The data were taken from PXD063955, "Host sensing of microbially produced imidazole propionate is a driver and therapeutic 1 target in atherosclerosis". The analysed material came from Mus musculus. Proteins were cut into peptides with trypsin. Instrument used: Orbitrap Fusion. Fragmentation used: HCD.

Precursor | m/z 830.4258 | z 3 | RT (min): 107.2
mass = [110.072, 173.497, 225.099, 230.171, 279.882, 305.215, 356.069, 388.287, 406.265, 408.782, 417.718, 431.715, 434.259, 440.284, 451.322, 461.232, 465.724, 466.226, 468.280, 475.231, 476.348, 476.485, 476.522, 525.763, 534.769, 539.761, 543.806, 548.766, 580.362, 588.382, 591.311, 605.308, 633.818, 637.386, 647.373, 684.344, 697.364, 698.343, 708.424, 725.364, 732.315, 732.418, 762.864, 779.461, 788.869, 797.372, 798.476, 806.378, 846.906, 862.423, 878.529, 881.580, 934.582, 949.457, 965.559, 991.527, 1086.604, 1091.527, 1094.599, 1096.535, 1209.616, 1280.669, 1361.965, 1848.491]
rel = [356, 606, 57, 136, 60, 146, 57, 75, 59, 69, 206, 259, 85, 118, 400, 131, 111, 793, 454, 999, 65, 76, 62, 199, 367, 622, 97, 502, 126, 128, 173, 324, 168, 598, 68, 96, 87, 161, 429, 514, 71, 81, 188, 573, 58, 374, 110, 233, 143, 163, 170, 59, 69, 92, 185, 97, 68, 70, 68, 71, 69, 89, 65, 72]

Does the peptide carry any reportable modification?
Yes. Reportable: a TMTpro tag on the N-terminus, carbamidomethylation on C3 and a TMTpro tag on K17.

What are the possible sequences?
(+304.21)-YPC(+57.02)HSFIGEESVAAGEK(+304.21), probability 99%

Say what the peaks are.
- 451.322: y1 +K(+304.21)
- 580.362: y2 +E
- 637.386: y3 +G
- 708.424: y4 +A
- 779.461: y5 +A
- 878.529: y6 +V
- 965.559: y7 +S
- 1094.599: y8 +E
- 1280.669: y10 +GE
- 468.280: b1 +(+304.21)-Y
- 725.364: b3 +PC(+57.02)
- 862.423: b4 +H
- 431.715: b4++
- 949.457: b5 +S
- 475.231: b5++
- 1096.535: b6 +F
- 548.766: b6++
- 1209.616: b7 +I
- 605.308: b7++
- 633.818: b8++ +G
- 698.343: b9++ +E
- 762.864: b10++ +E
- 806.378: b11++ +S
- 466.226: b5-H2O++
- 539.761: b6-H2O++
- 797.372: b11-H2O++
- 846.906: b12-H2O++
- 440.284: a1
- 697.364: a3
- 225.099: int. HS
- 110.072: immonium H
- 305.215: intact tag

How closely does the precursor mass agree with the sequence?
The error is +0.1 ppm, given a calculated m/z of 830.4257.

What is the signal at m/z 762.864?
The signal at m/z 762.864 is annotated b10++: the first 10 residues (YPCHSFIGEE), charge 2+.

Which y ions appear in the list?
y1, y2, y3, y4, y5, y6, y7, y8 and y10.

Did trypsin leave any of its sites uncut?
No.